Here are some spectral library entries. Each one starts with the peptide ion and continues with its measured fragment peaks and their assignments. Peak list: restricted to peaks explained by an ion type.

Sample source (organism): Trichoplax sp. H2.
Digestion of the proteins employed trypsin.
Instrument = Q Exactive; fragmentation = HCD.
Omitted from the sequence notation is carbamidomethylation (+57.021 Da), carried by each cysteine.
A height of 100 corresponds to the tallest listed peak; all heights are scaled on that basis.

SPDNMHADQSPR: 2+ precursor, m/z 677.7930
110.07=29 (imm. H)
157.10=27 (a2)
230.08=20 (int. DN)
255.14=21 (y2-NH3)
414.16=24 (b4)
487.26=100 (y4)
528.23=29 (y9++)
545.20=33 (b5)
585.75=24 (y10++)
602.29=27 (y5)
673.33=64 (y6)
810.38=93 (y7)
How sure: almost certain, 99%

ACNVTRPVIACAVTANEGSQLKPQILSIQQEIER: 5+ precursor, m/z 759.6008
304.16=20 (y2)
339.20=40 (int. PQI)
392.70=23 (y6-H2O++)
417.24=26 (y3)
445.19=26 (b4)
467.30=20 (int. QLKP)
506.27=31 (b9++)
541.79=25 (b10++)
546.28=31 (y4)
621.81=26 (b11++)
657.32=67 (b12++)
674.34=95 (y5)
702.33=21 (b6)
748.37=26 (b14-H2O++)
757.38=27 (b14++)
784.39=24 (y6-H2O)
785.38=30 (y6-NH3)
802.40=100 (y6)
898.44=20 (b8)
915.48=35 (y7)
984.05=41 (y17++)
1002.52=99 (y8)
1011.54=31 (b9)
1082.59=32 (b10)
1453.79=40 (y12)
How sure: almost certain, 99%

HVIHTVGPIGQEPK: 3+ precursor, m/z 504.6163
70.07=60 (imm. P)
72.08=68 (imm. V)
74.06=50 (y1++)
84.04=25 (imm. E-H2O)
84.08=46 (imm. K-NH3)
86.10=100 (imm. L/I)
102.06=15 (imm. E)
110.07=92 (imm. H)
129.10=52 (y1-H2O)
130.09=27 (y1-NH3)
147.11=38 (y1)
155.08=14 (int. GP)
209.14=19 (a2)
237.13=18 (b2)
244.14=49 (b4++)
244.17=64 (y2)
285.66=47 (b5-H2O++)
294.67=49 (b5++)
332.21=13 (b3-H2O)
487.28=19 (b4)
558.29=33 (y5)
825.45=27 (y8)
How sure: almost certain, 99%

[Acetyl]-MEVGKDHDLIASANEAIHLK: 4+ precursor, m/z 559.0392
159.08=22 (int. AS)
174.06=100 (b1)
185.13=21 (int. IA)
201.12=70 (int. EV-CO)
223.15=23 (int. IH-CO)
229.12=36 (int. EV)
251.15=71 (int. IH)
260.20=55 (y2)
303.10=88 (b2)
322.19=38 (int. AIH)
346.71=27 (y6-H2O++)
397.25=76 (y3)
402.17=23 (b3)
477.70=72 (b8++)
510.34=61 (y4)
534.24=35 (b9++)
581.37=82 (y5)
590.79=36 (b10++)
710.42=50 (y6)
824.46=28 (y7)
1036.54=22 (y10-NH3)
1053.56=30 (y10)
How sure: almost certain, 99%

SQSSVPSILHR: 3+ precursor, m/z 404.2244
84.04=5 (imm. Q-NH3)
86.10=100 (imm. L/I)
110.07=3 (imm. H)
157.10=5 (int. PS-CO)
167.08=3 (int. PS-H2O)
175.12=18 (y1)
185.09=5 (int. PS)
199.07=5 (b2-NH3)
201.12=7 (int. SI)
216.10=12 (b2)
312.18=3 (y2)
361.72=30 (y6++)
425.26=13 (y3)
625.38=8 (y5)
722.43=23 (y6)
How sure: almost certain, 99%